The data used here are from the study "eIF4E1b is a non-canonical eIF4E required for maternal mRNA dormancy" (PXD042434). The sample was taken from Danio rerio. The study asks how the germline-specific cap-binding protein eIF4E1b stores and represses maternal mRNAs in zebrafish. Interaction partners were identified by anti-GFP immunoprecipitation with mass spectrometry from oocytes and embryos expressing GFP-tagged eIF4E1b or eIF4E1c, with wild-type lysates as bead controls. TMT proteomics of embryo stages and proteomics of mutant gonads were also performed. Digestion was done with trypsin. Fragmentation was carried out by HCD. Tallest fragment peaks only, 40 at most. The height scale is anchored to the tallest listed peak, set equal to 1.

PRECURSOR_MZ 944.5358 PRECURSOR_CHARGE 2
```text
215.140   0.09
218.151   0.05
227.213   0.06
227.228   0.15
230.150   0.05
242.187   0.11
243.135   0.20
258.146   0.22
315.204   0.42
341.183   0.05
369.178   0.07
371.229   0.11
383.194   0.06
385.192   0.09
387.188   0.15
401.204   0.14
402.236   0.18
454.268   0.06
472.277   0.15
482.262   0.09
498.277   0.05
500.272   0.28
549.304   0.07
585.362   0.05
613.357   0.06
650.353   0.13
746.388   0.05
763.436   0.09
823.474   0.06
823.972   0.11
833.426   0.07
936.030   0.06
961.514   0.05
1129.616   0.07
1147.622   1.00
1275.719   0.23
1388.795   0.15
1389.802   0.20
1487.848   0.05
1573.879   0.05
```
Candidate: IETGVLKPGMVLTFSPAK
Probability: 0.99
Molecular formula: C87H146N20O24S; Precursor error: +1.6 ppm; Share of listed intensity explained: 88%; Backbone bonds with an ion: 11 of 17; From protein: Elongation factor 1-alpha (eef1a1l3, Q7ZWA1); Neutral mass: 1887.057 Da; Order not shown by the fragments: I1-E2, T3-G4, P8-V11, A17-K18
Fragment ions:
```text
215.140   0.09 a2
218.151   0.05 y2
227.213   0.06 ?
227.228   0.15 ?
230.150   0.05 ?
242.187   0.11 int(LK)
243.135   0.20 b2
258.146   0.22 int(TGV)
315.204   0.42 y3
341.183   0.05 ?
369.178   0.07 ?
371.229   0.11 int(TGVL)
383.194   0.06 b4-18
385.192   0.09 int(PGMV)
387.188   0.15 int(ETGV)
401.204   0.14 b4
402.236   0.18 y4
454.268   0.06 ?
472.277   0.15 a5
482.262   0.09 b5-18
498.277   0.05 int(PGMVL)
500.272   0.28 b5
549.304   0.07 y5
585.362   0.05 a6
613.357   0.06 b6
650.353   0.13 y6
746.388   0.05 ?
763.436   0.09 y7
823.474   0.06 y16^2
823.972   0.11 y16^2 isotope
833.426   0.07 ?
936.030   0.06 prec-17^2
961.514   0.05 ?
1129.616   0.07 y11-18
1147.622   1.00 y11
1275.719   0.23 y12
1388.795   0.15 y13
1389.802   0.20 y13 isotope
1487.848   0.05 ?
1573.879   0.05 b15
```